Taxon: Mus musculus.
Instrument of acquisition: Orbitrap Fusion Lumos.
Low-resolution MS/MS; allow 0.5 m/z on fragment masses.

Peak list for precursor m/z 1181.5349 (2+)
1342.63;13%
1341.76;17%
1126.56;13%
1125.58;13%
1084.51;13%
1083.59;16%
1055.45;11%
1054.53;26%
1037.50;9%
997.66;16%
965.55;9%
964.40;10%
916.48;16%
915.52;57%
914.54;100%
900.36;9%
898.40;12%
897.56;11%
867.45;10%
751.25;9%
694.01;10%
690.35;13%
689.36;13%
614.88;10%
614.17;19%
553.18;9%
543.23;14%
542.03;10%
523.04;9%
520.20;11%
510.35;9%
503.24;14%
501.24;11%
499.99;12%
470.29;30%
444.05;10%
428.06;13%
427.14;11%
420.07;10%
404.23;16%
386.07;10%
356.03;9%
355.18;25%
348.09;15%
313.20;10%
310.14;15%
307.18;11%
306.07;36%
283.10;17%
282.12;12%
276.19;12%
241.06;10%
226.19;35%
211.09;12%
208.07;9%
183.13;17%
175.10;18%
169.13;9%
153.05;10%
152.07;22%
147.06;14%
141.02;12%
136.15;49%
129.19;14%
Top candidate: LPAPQEDTASEAGT(+79.97)PQGEVQTR
Confidence in the match: 0.95
Mods: phosphorylation on T14; Calculated monoisotopic mass: 2361.0486 Da; Precursor mass error: +2.8 ppm; Protein match: RNA-binding protein Raly (Raly, Q64012); Protein positions: 261-282; Order taken from the database: L1-P2, P4-D7, T8-T14, P15-Q16, G17-E18
Fragment annotation:
m/z 175.10: y1
m/z 183.13: a2
m/z 211.09: b2
m/z 276.19: y2
m/z 282.12: b3
m/z 404.23: y3
m/z 503.24: y4
m/z 689.36: y6
m/z 751.25: b7
m/z 914.54: y8
m/z 915.52: y8 isotope
m/z 1054.53: y10-H3PO4
m/z 1055.45: y10-H3PO4 isotope
m/z 1125.58: y11-H3PO4
m/z 1341.76: y13-H3PO4
m/z 1342.63: y13-H3PO4 isotope